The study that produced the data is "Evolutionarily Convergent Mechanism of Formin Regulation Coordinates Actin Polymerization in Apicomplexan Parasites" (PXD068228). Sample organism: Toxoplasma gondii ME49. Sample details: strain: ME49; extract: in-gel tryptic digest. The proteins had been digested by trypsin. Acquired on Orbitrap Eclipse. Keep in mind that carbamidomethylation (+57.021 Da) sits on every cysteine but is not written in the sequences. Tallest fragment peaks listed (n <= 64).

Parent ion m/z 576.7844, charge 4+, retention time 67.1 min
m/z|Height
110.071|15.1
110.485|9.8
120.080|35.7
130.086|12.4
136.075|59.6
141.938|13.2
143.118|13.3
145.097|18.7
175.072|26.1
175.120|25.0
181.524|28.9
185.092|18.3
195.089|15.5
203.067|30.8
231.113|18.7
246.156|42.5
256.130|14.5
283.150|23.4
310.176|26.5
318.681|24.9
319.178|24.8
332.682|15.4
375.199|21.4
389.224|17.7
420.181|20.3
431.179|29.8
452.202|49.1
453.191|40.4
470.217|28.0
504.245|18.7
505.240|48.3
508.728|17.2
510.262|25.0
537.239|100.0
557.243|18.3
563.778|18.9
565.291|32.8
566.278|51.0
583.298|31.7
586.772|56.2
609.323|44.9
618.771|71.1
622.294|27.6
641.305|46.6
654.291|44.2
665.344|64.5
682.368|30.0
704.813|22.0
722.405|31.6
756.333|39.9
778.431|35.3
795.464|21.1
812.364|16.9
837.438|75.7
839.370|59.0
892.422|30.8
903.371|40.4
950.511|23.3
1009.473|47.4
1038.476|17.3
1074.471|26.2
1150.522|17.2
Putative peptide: QFGHLVLTTAYGIM[+15.9949]DHEEAR, probability 0.99
Modifications: oxidation on M14; Elemental formula: C101H154N28O32S; Calculated monoisotopic mass: 2303.1005 Da; Precursor error: +3.5 ppm; Bond coverage: 16 of 19; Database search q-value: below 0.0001; Source protein: Ribosomal protein RPS15A (RPS15A, A0A125YJX2); Position in protein: 199-218; Taxon: Toxoplasma gondii; Order not fixed by the main ion series: Q1-H4
Peak assignments: {"imm. H": 110.071, "imm. F": 120.080, "imm. Y": 136.075, "y1": 175.120, "GH internal": 195.089, "y2": 246.156, "b5-H2O²⁺": 283.150, "b6-H2O²⁺": 332.682, "y3": 375.199, "b7-H2O²⁺": 389.224, "b4-H2O": 452.202, "b4-NH3": 453.191, "b4": 470.217, "y4": 504.245, "y9-CH4SO²⁺": 505.240, "y8²⁺": 508.728, "y9²⁺": 537.239, "b5-H2O": 565.291, "b5-NH3": 566.278, "b5": 583.298, "y10-CH4SO²⁺": 586.772, "y10²⁺": 618.771, "y11-CH4SO²⁺": 622.294, "y5": 641.305, "y11²⁺": 654.291, "b6-NH3": 665.344, "b6": 682.368, "y12²⁺": 704.813, "y6": 756.333, "b7-NH3": 778.431, "b7": 795.464, "y7-CH4SO": 839.370, "b16-NH3²⁺": 892.422, "y7": 903.371, "y9-CH4SO": 1009.473}
Probably co-isolated: DSLDIVAEYK (2+, m/z 576.79): b2 203.067, y2 310.176, b4 431.179, y4 510.262, y5 609.323, y7 837.438